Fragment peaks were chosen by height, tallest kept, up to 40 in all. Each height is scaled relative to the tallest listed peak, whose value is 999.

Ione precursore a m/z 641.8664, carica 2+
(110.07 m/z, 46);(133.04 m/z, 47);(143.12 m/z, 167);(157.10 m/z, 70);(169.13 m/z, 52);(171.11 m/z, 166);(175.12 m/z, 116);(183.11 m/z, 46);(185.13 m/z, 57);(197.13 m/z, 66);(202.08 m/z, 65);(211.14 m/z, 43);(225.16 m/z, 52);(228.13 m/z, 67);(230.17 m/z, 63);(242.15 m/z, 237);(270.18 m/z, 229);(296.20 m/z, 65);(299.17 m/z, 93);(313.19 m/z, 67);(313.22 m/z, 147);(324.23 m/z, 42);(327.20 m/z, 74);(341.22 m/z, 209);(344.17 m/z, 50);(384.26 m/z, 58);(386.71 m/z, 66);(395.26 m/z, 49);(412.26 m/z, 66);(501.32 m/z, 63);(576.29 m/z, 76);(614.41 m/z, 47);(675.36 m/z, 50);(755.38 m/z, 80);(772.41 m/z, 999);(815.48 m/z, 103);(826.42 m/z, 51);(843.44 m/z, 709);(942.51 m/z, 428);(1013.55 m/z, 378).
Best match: VGIAVAPVTNWR [99%]
PTMs: none
Molecular formula: C59H95N17O15
Precursor error: -0.9 ppm
Share of listed intensity explained: 79%
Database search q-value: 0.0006
Measured neutral mass: 1281.718 Da
Marked peaks:
- 143.12: internal GI-CO
- 157.10: b(2)
- 169.13: internal PV-CO
- 171.11: internal GI
- 175.12: y(1)
- 185.13: internal IA
- 197.13: internal PV
- 242.15: internal GIA
- 270.18: b(3)
- 313.22: a(4)
- 341.22: b(4)
- 344.17: y(2)-NH3
- 386.71: y(6)^2
- 576.29: y(4)
- 675.36: y(5)
- 755.38: y(6)-NH3
- 772.41: y(6)
- 826.42: y(7)-NH3
- 843.44: y(7)
- 942.51: y(8)
- 1013.55: y(9)

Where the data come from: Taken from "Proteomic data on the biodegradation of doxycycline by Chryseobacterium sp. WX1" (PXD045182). Organism(s): Chryseobacterium sp. P567. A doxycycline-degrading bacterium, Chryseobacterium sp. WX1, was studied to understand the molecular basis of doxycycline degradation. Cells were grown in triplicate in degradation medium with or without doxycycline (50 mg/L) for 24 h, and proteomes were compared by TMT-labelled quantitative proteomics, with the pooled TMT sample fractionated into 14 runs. Experimental condition: strain: WX1; material: cells; time: 24 h; medium: doxycycline degradation medium. The protease here was trypsin. The instrument was Orbitrap Exploris 480, and the fragmentation method was HCD.